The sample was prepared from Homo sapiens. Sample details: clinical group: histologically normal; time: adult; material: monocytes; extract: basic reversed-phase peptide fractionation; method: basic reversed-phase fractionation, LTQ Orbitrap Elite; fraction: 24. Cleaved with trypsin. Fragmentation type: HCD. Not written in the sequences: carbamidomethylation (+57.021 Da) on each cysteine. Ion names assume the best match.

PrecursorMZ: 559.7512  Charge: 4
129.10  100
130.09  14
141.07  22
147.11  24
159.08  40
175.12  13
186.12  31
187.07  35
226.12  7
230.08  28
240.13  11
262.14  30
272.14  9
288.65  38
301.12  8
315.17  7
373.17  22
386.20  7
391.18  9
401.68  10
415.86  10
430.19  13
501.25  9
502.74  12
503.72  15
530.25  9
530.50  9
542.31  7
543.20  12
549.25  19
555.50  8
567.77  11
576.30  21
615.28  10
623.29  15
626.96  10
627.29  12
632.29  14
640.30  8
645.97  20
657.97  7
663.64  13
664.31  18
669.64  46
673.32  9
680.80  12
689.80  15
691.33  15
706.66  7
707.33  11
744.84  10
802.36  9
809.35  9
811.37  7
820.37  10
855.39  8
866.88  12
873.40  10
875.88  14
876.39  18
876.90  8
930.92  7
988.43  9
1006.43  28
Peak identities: 129.10 is y1-H2O, 130.09 is y1-NH3, 147.11 is y1, 159.08 is int GE-CO, 186.12 is int GK, 187.07 is int GE, 230.08 is b2, 262.14 is y2, 288.65 is y5++, 301.12 is b3, 315.17 is int GKE, 373.17 is y3-H2O, 386.20 is int EAGK, 391.18 is y3, 401.68 is y7-H2O++, 430.19 is int GKED, 503.72 is y9++, 555.50 is parent-NH3++++, 567.77 is y10++, 576.30 is y5, 615.28 is b6, 623.29 is y11-H2O++, 626.96 is y16+++, 627.29 is y16+++ isotope, 632.29 is y11++, 645.97 is y17+++, 669.64 is y18+++, 673.32 is y6-H2O, 680.80 is y12-H2O++, 689.80 is y12++, 691.33 is y6, 744.84 is y13-H2O++, 802.36 is y7-H2O, 811.37 is y14++, 820.37 is y7, 866.88 is y15-H2O++, 875.88 is y15++, 876.39 is y15++ isotope, 930.92 is y16-H2O++, 1006.43 is y9
Matches: {"(+43.01)-GEAGKEDKDEKGEEDGKEDK": 0.99}
Molecular formula: C88H142N26O42; Calculated monoisotopic mass: 2234.9775 Da; Mass error: -0.8 ppm; Share of listed intensity explained: 75%; Cleavages seen: 15 of 19; Protein: High mobility group nucleosome-binding domain-containing protein 5 (HMGN5, P82970); Location: 142-161; Observed mass: 2234.976 Da; Order taken from the database: G1-E2, D7-K8, G12-E13, G16-K17